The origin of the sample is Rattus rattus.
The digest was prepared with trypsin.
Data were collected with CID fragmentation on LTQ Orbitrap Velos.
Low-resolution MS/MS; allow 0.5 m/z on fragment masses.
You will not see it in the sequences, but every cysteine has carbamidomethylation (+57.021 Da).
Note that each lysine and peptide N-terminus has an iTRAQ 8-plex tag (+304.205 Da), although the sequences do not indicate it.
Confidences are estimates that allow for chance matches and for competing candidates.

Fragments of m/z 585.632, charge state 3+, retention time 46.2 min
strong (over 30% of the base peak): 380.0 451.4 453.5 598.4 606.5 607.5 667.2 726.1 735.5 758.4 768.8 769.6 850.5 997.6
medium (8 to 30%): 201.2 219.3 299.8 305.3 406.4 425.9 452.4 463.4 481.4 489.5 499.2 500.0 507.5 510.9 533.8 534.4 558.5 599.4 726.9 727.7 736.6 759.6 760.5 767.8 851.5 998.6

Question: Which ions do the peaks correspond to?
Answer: 451.4 (y1 +K) | 598.4 (y2 +M[Oxidation]) | 299.8 (y2 2+) | 758.4 (y3 +C) | 380.0 (y3 2+) | 453.5 (y4 2+ +F) | 510.9 (y5 2+ +D) | 406.4 (b1 +T) | 507.5 (b2 +T) | 606.5 (b3 +V) | 735.5 (b4 +E) | 850.5 (b5 +D) | 425.9 (b5 2+) | 997.6 (b6 +F) | 499.2 (b6 2+) | 452.4 (y1 M+1) | 599.4 (y2 M+1) | 736.6 (b4 M+1) | 759.6 (y3 M+1) | 851.5 (b5 M+1) | 998.6 (b6 M+1)

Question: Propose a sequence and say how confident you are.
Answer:
#1 TTVEDFCM[Oxidation]K (very strong)

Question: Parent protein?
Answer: Developmentally-regulated GTP-binding protein 1 (Drg1, Q5I0F0, Rattus norvegicus), residues 316 to 324.